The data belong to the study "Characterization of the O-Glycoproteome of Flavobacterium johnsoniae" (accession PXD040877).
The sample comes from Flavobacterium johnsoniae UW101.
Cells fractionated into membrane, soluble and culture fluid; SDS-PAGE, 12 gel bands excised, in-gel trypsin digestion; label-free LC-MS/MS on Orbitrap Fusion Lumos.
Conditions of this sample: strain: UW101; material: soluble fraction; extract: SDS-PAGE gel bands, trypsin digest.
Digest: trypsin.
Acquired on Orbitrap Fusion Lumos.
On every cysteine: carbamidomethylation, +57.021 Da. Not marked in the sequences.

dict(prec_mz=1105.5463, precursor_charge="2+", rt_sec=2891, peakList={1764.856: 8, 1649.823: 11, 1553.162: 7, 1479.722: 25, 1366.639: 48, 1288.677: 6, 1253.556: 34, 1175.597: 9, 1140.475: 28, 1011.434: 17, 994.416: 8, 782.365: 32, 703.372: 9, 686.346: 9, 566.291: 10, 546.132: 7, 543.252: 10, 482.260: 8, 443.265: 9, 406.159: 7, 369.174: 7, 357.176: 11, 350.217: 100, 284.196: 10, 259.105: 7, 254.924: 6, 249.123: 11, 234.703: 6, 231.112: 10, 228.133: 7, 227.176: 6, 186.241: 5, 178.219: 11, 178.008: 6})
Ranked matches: {"FGIGADGLILLENDSETDFR(+28.03)": "probable, 90%"}
Elemental formula: C98H152N24O34
Mass error: -5.5 ppm
Explained intensity: 71%
Cleavages seen: 10 of 19
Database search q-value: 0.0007
Order not fixed by the main ion series: F1-A5, G7-L8, N13-D14, S15-E16, T17-D18, F19-R20
Explained peaks:
- 350.217: y2
- 566.291: y4
- 782.365: y6
- 1011.434: y8
- 1140.475: y9
- 1253.556: y10
- 1366.639: y11
- 1479.722: y12
- 1649.823: y14
- 1764.856: y15
- 543.252: b6-H2O
- 227.176: internal LI
- 228.133: internal GIG
- 284.196: internal GLI
- 357.176: internal LEN